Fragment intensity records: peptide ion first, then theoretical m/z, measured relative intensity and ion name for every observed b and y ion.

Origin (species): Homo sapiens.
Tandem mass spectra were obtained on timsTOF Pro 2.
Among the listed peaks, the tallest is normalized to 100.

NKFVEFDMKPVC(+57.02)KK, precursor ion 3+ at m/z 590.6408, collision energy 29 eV
1380.701  40 (y11),
1335.677  38 (b11),
1281.633  36 (y10),
1152.590  9 (y9),
1139.555  9 (b9),
1011.460  20 (b8),
1005.522  22 (y8),
890.495  45 (y7),
880.420  48 (b7),
765.393  59 (b6),
764.389  44 (y12++),
759.455  33 (y6),
748.357  9 (b12++),
690.854  50 (y11++),
641.320  57 (y10++),
631.360  48 (y5),
618.325  26 (b5),
576.799  9 (y9++),
534.307  11 (y4),
489.282  70 (b4),
445.751  100 (y7++),
435.238  19 (y3),
390.214  79 (b3)

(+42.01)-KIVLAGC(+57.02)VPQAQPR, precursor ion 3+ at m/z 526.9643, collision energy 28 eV
1196.620  57 (y11),
704.890  60 (y13++),
696.379  21 (y6),
648.348  100 (y12++),
284.197  19 (b2)

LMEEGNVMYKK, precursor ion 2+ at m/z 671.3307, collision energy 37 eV
1097.530  52 (y9),
968.487  78 (y8),
839.444  43 (y7),
782.423  100 (y6),
668.380  79 (y5),
569.312  76 (y4),
438.271  17 (y3),
245.132  75 (b2)

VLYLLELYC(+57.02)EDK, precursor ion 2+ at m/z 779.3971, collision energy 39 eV
1345.634  32 (y10),
1182.571  29 (y9),
1167.612  63 (b9),
1069.487  100 (y8),
956.403  75 (y7),
827.360  26 (y6),
714.276  62 (y5),
602.391  49 (b5),
551.213  80 (y4),
489.307  27 (b4),
391.182  32 (y3),
376.223  81 (b3),
213.160  56 (b2)

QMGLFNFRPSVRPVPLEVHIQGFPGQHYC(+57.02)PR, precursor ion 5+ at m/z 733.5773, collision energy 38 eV
1466.774  15 (b26++),
1459.690  18 (y12),
1252.173  30 (b22++),
1223.662  6 (b21++),
1218.547  13 (y10),
1103.091  41 (b19++),
1034.562  49 (b18++),
1014.457  43 (y8),
985.027  20 (b17++),
917.405  38 (y7),
848.412  44 (y14++),
732.325  37 (y5),
730.349  14 (y12++),
673.807  37 (y11++),
609.777  28 (y10++),
595.266  54 (y4),
581.267  25 (y9++),
507.732  100 (y8++),
432.202  39 (y3),
430.695  42 (y6++),
430.212  9 (b4),
366.666  34 (y5++),
317.128  59 (b3),
272.172  22 (y2)

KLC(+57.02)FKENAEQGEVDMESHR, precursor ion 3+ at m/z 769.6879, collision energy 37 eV
1630.676  77 (y14),
1187.511  83 (y10),
1059.452  55 (y9),
1033.439  47 (y17++),
1002.431  36 (y8),
954.927  100 (b16++),
873.388  59 (y7),
774.320  35 (y6),
767.372  47 (b13++),
751.320  32 (y13++),
694.299  51 (y12++),
677.380  40 (b5),
659.293  62 (y5),
624.806  14 (b10++),
560.776  56 (b9++),
549.285  14 (b4),
402.217  29 (b3),
399.210  65 (y3)

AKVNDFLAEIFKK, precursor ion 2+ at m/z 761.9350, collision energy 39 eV
1323.731  26 (y11),
1224.662  36 (y10),
1110.619  47 (y9),
1101.594  73 (b10),
995.592  38 (y8),
988.510  12 (b9),
859.467  89 (b8),
848.524  69 (y7),
735.440  44 (y6),
675.346  14 (b6),
664.403  38 (y5),
535.360  42 (y4),
528.278  54 (b5),
422.276  70 (y3),
413.251  60 (b4),
299.208  36 (b3),
275.208  100 (y2)

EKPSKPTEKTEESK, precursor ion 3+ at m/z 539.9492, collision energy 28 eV
1176.611  47 (y10),
1048.516  58 (y9),
721.373  22 (y6),
680.851  87 (y12++),
632.325  68 (y11++),
593.278  69 (y5),
588.809  37 (y10++),
524.761  47 (y9++),
492.230  14 (y4),
476.235  68 (y8++),
384.716  58 (b7++),
363.187  26 (y3),
355.198  13 (b3),
234.145  100 (y2)

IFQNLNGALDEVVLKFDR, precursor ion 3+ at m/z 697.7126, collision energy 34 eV
1475.785  14 (y13),
1233.684  31 (y10),
1120.600  12 (y9),
989.523  43 (y17++),
876.530  40 (y7),
851.960  60 (y15++),
794.938  100 (y14++),
738.396  16 (y13++),
730.388  57 (b6),
681.375  40 (y12++),
678.393  33 (y5),
652.864  63 (y11++),
617.346  56 (y10++),
565.309  93 (y4),
560.803  32 (y9++),
503.290  79 (y8++),
503.261  12 (b4),
437.214  58 (y3),
389.218  28 (b3),
339.700  17 (y5++),
219.111  54 (y3++)

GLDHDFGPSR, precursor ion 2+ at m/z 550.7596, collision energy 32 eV
930.406  18 (y8),
815.379  16 (y7),
742.315  28 (b7),
678.321  100 (y6),
563.294  79 (y5),
538.226  28 (b5),
423.199  27 (b4),
416.225  33 (y4),
359.204  27 (y3),
286.140  18 (b3),
262.151  23 (y2)

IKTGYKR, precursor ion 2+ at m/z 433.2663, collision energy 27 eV
752.441  8 (y6),
691.414  6 (b6),
624.346  100 (y5),
563.319  12 (b5),
523.299  72 (y4),
466.277  15 (y3),
343.234  20 (b3),
303.214  36 (y2),
242.186  28 (b2)